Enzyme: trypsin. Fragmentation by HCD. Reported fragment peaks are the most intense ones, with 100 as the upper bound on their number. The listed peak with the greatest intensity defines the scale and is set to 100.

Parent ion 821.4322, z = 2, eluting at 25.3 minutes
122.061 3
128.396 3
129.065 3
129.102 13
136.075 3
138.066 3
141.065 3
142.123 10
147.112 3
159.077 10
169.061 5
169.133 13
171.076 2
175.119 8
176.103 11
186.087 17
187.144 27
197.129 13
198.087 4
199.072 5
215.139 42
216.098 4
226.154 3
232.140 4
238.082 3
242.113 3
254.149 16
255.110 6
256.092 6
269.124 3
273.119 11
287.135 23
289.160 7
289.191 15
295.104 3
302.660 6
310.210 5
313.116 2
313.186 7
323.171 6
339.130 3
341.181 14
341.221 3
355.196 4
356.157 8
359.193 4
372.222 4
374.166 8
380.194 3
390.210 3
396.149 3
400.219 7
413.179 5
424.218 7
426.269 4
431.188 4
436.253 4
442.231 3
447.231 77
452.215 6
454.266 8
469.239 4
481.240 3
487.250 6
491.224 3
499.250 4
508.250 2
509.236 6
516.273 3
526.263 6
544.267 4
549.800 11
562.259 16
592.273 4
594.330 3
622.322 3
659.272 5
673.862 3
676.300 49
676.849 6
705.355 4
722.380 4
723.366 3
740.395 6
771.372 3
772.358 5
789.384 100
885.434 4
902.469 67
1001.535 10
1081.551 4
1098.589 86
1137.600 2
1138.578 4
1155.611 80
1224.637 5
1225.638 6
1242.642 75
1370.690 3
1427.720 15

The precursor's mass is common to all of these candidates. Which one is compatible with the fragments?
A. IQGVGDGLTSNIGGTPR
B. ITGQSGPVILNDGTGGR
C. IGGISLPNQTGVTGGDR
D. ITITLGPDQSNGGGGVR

The answer is B.

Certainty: 0.99
Explained peaks:
internal TG-H2O: 141.065
internal TG: 159.077
y1: 175.119
internal GQ: 186.087
a2: 187.144
b2-H2O: 197.129
internal QS-H2O: 198.087
b2: 215.139
internal QS: 216.098
y2: 232.140
internal SGP: 242.113
b3-H2O: 254.149
internal GQS-H2O: 255.110
internal TGQ-H2O: 269.124
internal GQS: 273.119
internal TGQ: 287.135
y3: 289.160
internal PVI: 310.210
internal SGPV: 341.181
internal ILN: 341.221
a4: 372.222
internal TGQS: 374.166
y4: 390.210
b4: 400.219
y5: 447.231
b5-H2O: 469.239
b5: 487.250
b6-H2O: 526.263
b6: 544.267
y11^2+: 549.800
y6: 562.259
y7-NH3: 659.272
y7: 676.300
y14-H2O^2+: 676.849
y15-H2O^2+: 705.355
b8-H2O: 722.380
b8-NH3: 723.366
b8: 740.395
y8-H2O: 771.372
y8-NH3: 772.358
y8: 789.384
y9-NH3: 885.434
y9: 902.469
y10: 1001.535
y11-NH3: 1081.551
y11: 1098.589
y12-H2O: 1137.600
y12-NH3: 1138.578
y12: 1155.611
y13-H2O: 1224.637
y13-H2O iso1: 1225.638
y13: 1242.642
y14: 1370.690
y15: 1427.720